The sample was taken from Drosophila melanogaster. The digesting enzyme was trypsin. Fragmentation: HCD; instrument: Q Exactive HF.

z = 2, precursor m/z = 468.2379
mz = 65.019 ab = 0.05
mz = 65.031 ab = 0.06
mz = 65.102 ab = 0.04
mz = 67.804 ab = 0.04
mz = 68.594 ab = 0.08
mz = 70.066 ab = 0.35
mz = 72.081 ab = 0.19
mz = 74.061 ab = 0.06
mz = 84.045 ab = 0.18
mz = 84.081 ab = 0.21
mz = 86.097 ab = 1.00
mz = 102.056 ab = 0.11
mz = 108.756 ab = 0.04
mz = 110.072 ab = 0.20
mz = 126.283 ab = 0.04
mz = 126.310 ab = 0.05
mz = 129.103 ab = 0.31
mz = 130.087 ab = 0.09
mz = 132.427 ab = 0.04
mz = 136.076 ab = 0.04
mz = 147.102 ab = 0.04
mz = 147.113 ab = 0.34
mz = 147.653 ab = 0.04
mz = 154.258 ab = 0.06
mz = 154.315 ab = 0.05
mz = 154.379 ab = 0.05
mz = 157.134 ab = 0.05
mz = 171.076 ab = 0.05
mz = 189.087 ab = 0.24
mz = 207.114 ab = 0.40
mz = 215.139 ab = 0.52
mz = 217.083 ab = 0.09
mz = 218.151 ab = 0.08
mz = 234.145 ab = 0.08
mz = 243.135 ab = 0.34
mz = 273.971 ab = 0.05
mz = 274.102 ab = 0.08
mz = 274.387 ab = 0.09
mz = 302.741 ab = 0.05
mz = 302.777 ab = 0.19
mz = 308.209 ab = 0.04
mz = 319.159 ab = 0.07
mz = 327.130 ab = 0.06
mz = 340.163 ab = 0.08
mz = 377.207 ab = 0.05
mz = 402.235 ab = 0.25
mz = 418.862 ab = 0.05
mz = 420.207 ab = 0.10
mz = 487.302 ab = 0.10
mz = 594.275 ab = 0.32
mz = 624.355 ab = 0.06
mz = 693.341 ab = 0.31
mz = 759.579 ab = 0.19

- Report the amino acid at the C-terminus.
  K, that is, lysine.

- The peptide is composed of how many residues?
  A total of 9 residues.

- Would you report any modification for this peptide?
  None.

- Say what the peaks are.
  * 147.113 = y1
* 319.159 = y3
* 420.207 = y4
* 594.275 = y6
* 693.341 = y7
* 243.135 = b2
* 129.103 = y1-H2O
* 130.087 = y1-NH3
* 215.139 = a2
* 171.076 = ST-H2O internal
* 189.087 = ST internal
* 274.102 = TGD internal
* 72.081 = immonium V
* 74.061 = immonium T
* 84.045 = immonium E-H2O
* 84.081 = immonium K-NH3
* 86.097 = immonium L/I
* 102.056 = immonium E

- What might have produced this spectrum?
  LEVSSTGDK [0.98]

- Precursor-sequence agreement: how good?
  The theoretical value, m/z 468.2376, yields a relative error of +0.5 ppm.

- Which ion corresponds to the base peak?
  m/z 86.097 is immonium L/I: the immonium ion of leucine or isoleucine.